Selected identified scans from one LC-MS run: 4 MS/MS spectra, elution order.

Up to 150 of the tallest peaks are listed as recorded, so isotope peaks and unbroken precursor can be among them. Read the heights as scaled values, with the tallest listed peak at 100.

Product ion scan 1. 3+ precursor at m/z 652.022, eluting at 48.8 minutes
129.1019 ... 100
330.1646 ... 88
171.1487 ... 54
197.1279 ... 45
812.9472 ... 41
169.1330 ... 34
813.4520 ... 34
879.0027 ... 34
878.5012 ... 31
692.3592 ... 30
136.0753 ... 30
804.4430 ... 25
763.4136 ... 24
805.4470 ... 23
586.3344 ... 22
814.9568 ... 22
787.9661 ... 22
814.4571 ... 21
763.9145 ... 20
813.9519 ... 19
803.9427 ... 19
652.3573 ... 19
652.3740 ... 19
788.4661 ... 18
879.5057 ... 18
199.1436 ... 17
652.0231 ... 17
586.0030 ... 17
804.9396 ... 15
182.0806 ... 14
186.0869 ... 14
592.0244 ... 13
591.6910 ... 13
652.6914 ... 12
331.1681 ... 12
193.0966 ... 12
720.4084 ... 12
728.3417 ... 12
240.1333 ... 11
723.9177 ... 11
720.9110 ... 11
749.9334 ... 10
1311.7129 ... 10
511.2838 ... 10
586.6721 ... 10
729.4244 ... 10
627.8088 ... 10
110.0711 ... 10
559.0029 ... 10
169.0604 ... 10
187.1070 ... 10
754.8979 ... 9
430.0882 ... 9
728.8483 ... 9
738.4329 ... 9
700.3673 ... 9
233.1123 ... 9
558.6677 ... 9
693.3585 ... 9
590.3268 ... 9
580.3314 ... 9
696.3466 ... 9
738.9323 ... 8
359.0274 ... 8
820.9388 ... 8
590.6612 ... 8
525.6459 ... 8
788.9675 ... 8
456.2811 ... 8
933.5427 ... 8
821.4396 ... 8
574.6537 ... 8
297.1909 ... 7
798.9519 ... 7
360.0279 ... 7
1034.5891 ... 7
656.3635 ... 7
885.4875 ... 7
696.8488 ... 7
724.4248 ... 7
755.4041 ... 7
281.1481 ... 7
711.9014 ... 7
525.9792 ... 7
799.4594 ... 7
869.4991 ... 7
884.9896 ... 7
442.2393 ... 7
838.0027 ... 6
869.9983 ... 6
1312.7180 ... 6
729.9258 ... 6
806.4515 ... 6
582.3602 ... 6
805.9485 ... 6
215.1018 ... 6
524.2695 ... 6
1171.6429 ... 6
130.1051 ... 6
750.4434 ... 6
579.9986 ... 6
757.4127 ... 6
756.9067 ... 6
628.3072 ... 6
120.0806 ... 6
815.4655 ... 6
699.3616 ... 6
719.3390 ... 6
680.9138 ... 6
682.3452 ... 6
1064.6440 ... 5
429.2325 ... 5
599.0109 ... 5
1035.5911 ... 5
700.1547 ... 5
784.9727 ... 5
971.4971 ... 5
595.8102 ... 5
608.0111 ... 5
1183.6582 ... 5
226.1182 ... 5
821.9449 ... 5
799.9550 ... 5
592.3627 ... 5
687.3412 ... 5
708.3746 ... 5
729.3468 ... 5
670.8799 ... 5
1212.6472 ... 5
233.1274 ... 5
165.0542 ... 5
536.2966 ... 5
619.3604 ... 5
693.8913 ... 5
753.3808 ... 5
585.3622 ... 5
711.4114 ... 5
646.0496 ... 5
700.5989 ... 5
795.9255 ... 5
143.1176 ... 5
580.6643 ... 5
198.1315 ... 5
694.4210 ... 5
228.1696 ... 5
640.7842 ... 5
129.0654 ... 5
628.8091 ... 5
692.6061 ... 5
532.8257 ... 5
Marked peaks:
ion	m/z
y2+ +VD	233.1123
y3+ +P	330.1646
y4+ +V	429.2325
y12++	700.3673
y13++ +I	756.9067
y14++ +Q	820.9388
y15++ +K	884.9896
y15+++	590.3268
b2+ +GQ	186.0869
b4+ +KQ	442.2393
b12++	699.3616
b13++ +K	763.4136
b14++ +V	812.9472
y2-H2O+	215.1018
b2-NH3+	169.0604
b13-NH3++	754.8979
b14-H2O++	803.9427
p+++	652.0231
y3+ iso1	331.1681
y15+++ iso1	590.6612
p+++ iso1	652.3573
p+++ iso2	652.6914
b13-NH3++ iso1	755.4041
y13++ iso1	757.4127
b13++ iso1	763.9145
b14-H2O++ iso1	804.4430
b14-H2O++ iso2	804.9396
b14-H2O++ iso3	805.4470
b14++ iso1	813.4520
b14++ iso2	813.9519
b14++ iso3	814.4571
y14++ iso1	821.4396
y14++ iso2	821.9449
y15++ iso1	885.4875
Putative peptide: GQKQIWRIEGSNKVPVD - 99%

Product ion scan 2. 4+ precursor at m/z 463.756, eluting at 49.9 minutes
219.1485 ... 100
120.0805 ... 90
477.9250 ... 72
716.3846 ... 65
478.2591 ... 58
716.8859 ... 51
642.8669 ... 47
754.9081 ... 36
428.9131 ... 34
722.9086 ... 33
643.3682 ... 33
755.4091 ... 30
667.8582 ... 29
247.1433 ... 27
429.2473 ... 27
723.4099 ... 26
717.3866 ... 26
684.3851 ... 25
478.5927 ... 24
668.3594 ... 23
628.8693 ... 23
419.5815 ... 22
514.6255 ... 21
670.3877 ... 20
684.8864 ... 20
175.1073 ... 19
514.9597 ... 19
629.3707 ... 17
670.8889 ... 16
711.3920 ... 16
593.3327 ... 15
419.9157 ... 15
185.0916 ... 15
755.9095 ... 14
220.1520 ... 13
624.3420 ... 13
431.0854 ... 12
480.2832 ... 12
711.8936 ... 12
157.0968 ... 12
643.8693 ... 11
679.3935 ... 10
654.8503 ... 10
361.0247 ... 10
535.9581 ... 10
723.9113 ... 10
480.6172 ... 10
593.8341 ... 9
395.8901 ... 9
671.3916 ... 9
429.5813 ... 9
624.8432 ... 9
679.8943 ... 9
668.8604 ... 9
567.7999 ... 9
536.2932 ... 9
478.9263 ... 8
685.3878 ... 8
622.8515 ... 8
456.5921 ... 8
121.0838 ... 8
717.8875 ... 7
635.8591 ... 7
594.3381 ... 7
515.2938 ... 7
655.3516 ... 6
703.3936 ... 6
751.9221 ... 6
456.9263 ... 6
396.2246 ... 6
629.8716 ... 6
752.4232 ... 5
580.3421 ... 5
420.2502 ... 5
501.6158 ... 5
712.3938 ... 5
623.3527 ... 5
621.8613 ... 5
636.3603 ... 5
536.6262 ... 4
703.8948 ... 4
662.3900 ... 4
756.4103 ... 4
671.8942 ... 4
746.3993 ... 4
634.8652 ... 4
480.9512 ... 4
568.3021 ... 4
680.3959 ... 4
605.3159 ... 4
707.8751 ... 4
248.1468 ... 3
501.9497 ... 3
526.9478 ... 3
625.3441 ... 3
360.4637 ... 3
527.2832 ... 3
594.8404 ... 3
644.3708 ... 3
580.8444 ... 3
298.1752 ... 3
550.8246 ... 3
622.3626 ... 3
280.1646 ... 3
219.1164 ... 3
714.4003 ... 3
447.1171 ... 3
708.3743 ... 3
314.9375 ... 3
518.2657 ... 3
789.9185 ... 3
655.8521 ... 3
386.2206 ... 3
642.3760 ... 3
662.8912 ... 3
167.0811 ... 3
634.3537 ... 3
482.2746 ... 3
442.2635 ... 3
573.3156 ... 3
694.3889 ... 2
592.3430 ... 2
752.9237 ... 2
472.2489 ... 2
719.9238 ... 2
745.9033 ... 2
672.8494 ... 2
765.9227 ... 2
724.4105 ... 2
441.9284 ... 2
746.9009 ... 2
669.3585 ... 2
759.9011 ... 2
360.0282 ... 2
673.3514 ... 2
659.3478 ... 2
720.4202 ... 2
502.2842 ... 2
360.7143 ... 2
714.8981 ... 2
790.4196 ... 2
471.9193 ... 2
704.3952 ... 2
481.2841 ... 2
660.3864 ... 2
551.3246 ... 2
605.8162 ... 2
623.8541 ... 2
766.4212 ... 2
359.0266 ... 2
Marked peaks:
ion	m/z
y2+ +VG	175.1073
y11++	605.3159
y12++ +V	654.8503
y13++ +I	711.3920
y14++ +S	754.9081
y15+++ +P	535.9581
b2+ +VF	247.1433
y2-H2O+	157.0968
y11-CH4SO++	573.3156
y12-CH4SO++	622.8515
y13-CH4SO++	679.3935
y14-CH4SO++	722.9086
y14-H2O++	745.9033
y14-NH3++	746.3993
a2+	219.1485
internal PSI-H2O	280.1646
internal PSI	298.1752
immonium F	120.0805
immonium F iso1	121.0838
a2+ iso1	220.1520
b2+ iso1	248.1468
y15+++ iso1	536.2932
y15+++ iso2	536.6262
y11++ iso1	605.8162
y12-CH4SO++ iso1	623.3527
y12-CH4SO++ iso2	623.8541
y12++ iso1	655.3516
y12++ iso2	655.8521
y13-CH4SO++ iso1	679.8943
y13-CH4SO++ iso2	680.3959
y13++ iso1	711.8936
y13++ iso2	712.3938
y14-CH4SO++ iso1	723.4099
y14-CH4SO++ iso2	723.9113
y14-CH4SO++ iso3	724.4105
y14-NH3++ iso1	746.9009
y14++ iso1	755.4091
y14++ iso2	755.9095
y14++ iso3	756.4103
Putative peptide: VFPSIVGRPRHQGVM[+15.9949]VG - 90%

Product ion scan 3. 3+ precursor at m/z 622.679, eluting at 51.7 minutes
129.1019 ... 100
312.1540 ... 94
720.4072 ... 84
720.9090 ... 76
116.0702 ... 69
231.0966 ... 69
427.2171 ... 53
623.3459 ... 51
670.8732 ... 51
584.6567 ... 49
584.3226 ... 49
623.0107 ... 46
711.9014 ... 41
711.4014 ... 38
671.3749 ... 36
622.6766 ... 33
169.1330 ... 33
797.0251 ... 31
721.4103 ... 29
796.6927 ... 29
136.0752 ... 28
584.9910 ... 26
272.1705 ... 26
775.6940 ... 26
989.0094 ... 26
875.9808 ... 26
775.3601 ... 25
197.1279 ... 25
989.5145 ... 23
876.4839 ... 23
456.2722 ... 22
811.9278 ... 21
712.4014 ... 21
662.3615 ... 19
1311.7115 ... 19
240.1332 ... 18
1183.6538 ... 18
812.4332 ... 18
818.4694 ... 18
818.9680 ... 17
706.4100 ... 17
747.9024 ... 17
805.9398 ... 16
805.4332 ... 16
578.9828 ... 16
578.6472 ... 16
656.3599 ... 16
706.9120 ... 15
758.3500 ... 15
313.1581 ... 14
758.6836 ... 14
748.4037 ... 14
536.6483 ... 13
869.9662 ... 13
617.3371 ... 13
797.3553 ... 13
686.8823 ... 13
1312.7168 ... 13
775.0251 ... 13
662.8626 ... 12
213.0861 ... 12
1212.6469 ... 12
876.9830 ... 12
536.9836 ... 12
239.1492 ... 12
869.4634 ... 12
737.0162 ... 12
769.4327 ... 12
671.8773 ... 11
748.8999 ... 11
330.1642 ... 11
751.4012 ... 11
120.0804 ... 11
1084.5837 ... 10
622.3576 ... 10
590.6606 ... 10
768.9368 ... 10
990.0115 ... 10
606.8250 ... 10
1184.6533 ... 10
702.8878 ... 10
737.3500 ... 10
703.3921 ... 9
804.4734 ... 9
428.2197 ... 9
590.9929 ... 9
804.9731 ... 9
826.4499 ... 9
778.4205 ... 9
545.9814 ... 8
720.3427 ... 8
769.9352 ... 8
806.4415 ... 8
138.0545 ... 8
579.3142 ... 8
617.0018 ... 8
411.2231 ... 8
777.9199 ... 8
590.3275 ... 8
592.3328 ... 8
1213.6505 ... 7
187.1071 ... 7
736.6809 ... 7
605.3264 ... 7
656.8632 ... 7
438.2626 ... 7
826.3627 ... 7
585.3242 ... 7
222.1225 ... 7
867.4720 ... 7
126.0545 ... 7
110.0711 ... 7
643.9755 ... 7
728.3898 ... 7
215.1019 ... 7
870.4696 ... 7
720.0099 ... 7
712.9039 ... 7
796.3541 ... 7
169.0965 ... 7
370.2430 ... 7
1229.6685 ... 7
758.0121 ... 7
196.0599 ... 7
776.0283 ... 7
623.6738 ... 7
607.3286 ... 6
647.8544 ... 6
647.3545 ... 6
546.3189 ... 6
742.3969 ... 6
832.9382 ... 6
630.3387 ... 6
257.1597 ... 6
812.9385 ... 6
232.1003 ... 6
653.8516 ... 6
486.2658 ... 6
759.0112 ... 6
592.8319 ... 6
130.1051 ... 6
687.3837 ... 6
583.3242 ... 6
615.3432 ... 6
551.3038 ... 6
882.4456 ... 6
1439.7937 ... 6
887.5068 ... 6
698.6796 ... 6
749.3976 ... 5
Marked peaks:
ion	m/z
y1+ +P	116.0702
y2+ +D	231.0966
y3+ +V	330.1642
y4+ +P	427.2171
y14++	805.4332
y15++ +Q	869.4634
b2+ +KQ	257.1597
b3+ +I	370.2430
b10+	1212.6469
b10++	606.8250
b11++ +K	670.8732
b12+ +V	1439.7937
b12++	720.4072
b13++ +P	768.9368
b14++ +V	818.4694
b15++ +D	875.9808
y2-H2O+	213.0861
y3-H2O+	312.1540
y7-NH3+	751.4012
b2-H2O+	239.1492
b2-NH3+	240.1332
b2-H2O++	120.0804
b11-NH3++	662.3615
b12-H2O++	711.4014
b15-NH3++	867.4720
a10+	1184.6533
p-NH3+++	617.0018
p+++	622.6766
internal VP-CO	169.1330
internal VD-CO	187.1071
internal VP	197.1279
internal VD	215.1019
internal VPVD	411.2231
internal IWR	456.2722
y2+ iso1	232.1003
y3-H2O+ iso1	313.1581
y4+ iso1	428.2197
b10++ iso1	607.3286
p-NH3+++ iso1	617.3371
p+++ iso1	623.0107
p+++ iso2	623.3459
b11-NH3++ iso1	662.8626
b11++ iso1	671.3749
b11++ iso2	671.8773
b12-H2O++ iso1	711.9014
b12-H2O++ iso2	712.4014
b12-H2O++ iso3	712.9039
b12++ iso1	720.9090
b12++ iso2	721.4103
b13++ iso1	769.4327
b13++ iso2	769.9352
y14++ iso1	805.9398
y14++ iso2	806.4415
b14++ iso1	818.9680
y15++ iso1	869.9662
y15++ iso2	870.4696
b15++ iso1	876.4839
b15++ iso2	876.9830
b10+ iso1	1213.6505
Putative peptide: KQIWRIEGSNKVPVDP - 99%

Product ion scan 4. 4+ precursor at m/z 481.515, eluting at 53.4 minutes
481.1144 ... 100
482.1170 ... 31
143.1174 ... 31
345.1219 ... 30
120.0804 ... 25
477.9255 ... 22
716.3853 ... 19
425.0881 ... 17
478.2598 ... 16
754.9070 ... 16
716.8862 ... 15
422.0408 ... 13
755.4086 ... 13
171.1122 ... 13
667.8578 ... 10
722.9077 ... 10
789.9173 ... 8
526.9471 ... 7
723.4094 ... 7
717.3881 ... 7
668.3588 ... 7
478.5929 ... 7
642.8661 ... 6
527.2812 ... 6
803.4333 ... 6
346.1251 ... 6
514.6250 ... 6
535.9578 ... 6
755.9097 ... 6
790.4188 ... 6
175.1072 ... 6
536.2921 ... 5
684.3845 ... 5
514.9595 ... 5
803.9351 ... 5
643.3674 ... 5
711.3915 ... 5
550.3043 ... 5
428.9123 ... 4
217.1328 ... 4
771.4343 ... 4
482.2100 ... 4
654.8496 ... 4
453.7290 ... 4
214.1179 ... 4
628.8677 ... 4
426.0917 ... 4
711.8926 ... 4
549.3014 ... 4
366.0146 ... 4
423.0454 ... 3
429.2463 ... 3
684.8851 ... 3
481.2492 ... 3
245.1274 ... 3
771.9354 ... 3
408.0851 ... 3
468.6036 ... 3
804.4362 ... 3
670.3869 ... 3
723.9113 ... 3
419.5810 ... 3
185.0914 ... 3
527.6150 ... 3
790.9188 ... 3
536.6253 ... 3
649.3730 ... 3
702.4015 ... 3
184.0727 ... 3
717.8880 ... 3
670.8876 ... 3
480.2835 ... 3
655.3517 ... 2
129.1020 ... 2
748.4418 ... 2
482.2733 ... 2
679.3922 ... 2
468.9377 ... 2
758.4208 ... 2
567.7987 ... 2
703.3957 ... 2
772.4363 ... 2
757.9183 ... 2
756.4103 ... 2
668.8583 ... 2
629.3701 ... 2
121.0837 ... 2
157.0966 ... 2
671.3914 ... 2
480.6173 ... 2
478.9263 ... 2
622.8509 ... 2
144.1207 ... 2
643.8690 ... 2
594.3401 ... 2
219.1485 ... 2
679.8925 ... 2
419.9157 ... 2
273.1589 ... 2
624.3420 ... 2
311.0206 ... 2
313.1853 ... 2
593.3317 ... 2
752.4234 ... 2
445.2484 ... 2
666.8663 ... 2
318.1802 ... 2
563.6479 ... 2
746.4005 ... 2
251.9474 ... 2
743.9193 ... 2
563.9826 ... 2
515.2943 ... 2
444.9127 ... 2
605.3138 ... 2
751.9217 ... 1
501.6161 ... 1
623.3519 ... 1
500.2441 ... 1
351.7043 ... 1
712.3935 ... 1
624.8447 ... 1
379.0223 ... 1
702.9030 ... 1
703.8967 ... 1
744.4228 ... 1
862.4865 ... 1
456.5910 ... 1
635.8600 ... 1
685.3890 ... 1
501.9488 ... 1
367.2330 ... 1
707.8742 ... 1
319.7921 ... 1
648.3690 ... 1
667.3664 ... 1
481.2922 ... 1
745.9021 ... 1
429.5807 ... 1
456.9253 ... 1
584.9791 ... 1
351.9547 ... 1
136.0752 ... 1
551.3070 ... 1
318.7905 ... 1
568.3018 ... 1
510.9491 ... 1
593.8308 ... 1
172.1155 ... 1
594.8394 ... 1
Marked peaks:
ion	m/z
y2+ +VG	175.1072
y11++	605.3138
y12++ +V	654.8496
y13++ +I	711.3915
y14++ +S	754.9070
y15++ +P	803.4333
y15+++	535.9578
y16+++ +F	584.9791
b2+ +AV	171.1122
b3+ +F	318.1802
b8+	771.4343
b14++	751.9217
b14+++	501.6161
y2-H2O+	157.0966
y12-CH4SO++	622.8509
y13-CH4SO++	679.3922
y14-CH4SO++	722.9077
y14-H2O++	745.9021
y14-NH3++	746.4005
a2+	143.1174
immonium F	120.0804
immonium F iso1	121.0837
a2+ iso1	144.1207
b2+ iso1	172.1155
b14+++ iso1	501.9488
y15+++ iso1	536.2921
y15+++ iso2	536.6253
y12-CH4SO++ iso1	623.3519
y12++ iso1	655.3517
y13-CH4SO++ iso1	679.8925
y13++ iso1	711.8926
y13++ iso2	712.3935
y14-CH4SO++ iso1	723.4094
y14-CH4SO++ iso2	723.9113
b14++ iso1	752.4234
y14++ iso1	755.4086
y14++ iso2	755.9097
y14++ iso3	756.4103
b8+ iso1	772.4363
y15++ iso1	803.9351
y15++ iso2	804.4362
Putative peptide: AVFPSIVGRPRHQGVM[+15.9949]VG - 99%

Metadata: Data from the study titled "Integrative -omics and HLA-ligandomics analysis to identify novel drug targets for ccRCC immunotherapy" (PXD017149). Organism of origin: Homo sapiens. The sample: material: tumor tissue; clinical group: clear cell renal cell carcinoma; extract: HLA class II peptides (Tü39 and L243 immunoprecipitation). Digestion protocol: none (no protease). The fragmentation method was HCD, and the measurements were made on LTQ Orbitrap.